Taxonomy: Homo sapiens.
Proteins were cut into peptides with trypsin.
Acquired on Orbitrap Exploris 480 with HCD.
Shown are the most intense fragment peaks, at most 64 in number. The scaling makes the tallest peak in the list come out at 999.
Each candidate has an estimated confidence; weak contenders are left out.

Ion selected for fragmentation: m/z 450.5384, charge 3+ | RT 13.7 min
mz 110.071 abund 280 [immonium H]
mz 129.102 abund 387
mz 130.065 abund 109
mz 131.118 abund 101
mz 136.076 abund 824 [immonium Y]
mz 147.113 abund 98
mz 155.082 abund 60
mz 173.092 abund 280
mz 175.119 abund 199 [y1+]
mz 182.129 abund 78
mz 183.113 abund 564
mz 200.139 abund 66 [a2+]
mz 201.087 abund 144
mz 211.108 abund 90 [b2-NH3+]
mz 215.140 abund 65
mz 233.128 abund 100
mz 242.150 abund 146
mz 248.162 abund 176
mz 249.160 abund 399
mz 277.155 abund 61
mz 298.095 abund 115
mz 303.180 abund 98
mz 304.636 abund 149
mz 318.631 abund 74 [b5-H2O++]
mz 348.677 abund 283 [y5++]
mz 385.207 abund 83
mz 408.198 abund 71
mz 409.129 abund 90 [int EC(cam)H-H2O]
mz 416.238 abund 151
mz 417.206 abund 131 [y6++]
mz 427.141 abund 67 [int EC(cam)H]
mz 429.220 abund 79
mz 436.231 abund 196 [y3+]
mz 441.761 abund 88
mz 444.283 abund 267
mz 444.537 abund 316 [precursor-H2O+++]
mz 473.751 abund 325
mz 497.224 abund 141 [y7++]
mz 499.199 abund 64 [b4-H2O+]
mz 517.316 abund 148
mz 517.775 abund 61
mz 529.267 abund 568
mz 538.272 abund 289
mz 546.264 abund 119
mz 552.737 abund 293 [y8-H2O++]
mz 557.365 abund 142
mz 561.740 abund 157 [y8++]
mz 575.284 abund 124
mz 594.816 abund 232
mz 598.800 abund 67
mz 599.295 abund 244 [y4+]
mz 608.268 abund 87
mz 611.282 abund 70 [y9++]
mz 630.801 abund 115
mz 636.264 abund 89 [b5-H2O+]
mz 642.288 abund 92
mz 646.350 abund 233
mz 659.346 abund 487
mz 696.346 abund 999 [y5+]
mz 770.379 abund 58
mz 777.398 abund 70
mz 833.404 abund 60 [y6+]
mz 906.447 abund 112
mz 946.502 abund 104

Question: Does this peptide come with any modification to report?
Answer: Yes (carbamidomethylation on C4).

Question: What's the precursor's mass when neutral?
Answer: First m/z − 1.00728, then × 3: 1348.593 Da.

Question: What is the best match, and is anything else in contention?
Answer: QVEC(cam)HPYFNR
Assignment confidence: 99%
Alternative assignments: none in contention

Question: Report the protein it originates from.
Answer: Aldo-keto reductase family 1 member C3 (AKR1C3, P42330), residues 190 to 199.

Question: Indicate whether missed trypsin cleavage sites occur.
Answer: Count: 0.

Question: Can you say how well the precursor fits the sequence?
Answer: The error is -3.6 ppm relative to the theoretical m/z of 450.5400.